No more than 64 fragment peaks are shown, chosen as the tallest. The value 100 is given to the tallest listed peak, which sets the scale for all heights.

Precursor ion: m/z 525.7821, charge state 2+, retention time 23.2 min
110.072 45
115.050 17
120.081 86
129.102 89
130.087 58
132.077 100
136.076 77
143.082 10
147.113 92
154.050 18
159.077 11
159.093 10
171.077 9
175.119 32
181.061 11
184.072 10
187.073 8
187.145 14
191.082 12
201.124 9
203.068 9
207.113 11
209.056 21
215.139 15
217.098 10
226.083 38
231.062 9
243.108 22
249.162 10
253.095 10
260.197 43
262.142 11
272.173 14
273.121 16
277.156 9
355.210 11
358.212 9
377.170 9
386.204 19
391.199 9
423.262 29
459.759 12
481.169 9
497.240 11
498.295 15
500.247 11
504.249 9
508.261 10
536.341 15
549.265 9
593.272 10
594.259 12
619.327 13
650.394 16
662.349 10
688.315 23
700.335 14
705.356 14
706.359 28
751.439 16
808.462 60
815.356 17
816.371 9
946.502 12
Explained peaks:
* 147.113 = y1 +K
* 260.197 = y2 +L
* 423.262 = y3 +Y
* 536.341 = y4 +L
* 650.394 = y5 +N
* 751.439 = y6 +T
* 808.462 = y7 +G
* 243.108 = b2 +NQ
* 129.102 = y1-H2O
* 130.087 = y1-NH3
* 459.759 = y8-H2O^2
* 226.083 = b2-NH3
* 273.121 = int GTN
* 386.204 = int GTNL
* 391.199 = int NLY
* 136.076 = imm. Y
Top hit: NQGTNLYLK (99%)
Error: -0.9 ppm | Bonds covered: 7 of 8 | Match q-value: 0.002 | Residues the ladder does not order: N1-Q2

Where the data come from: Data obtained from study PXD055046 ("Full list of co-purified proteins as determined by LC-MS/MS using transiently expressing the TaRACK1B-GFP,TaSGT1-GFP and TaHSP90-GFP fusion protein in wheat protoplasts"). The analysed material came from Triticum aestivum. GFP-tagged wheat proteins TaRACK1B, TaSGT1 and TaHSP90 were transiently expressed in wheat protoplasts and immunoprecipitated to identify their co-purifying interacting proteins by LC-MS/MS. Each run holds the pull-down of one bait protein. Conditions of this sample: material: protoplasts; genotype: transient expression of TaSGT1-GFP; treatment: bait TaSGT1-GFP; time: 16 h after transfection; extract: immunoprecipitation eluate. Proteolysis: trypsin. Fragmentation type: HCD.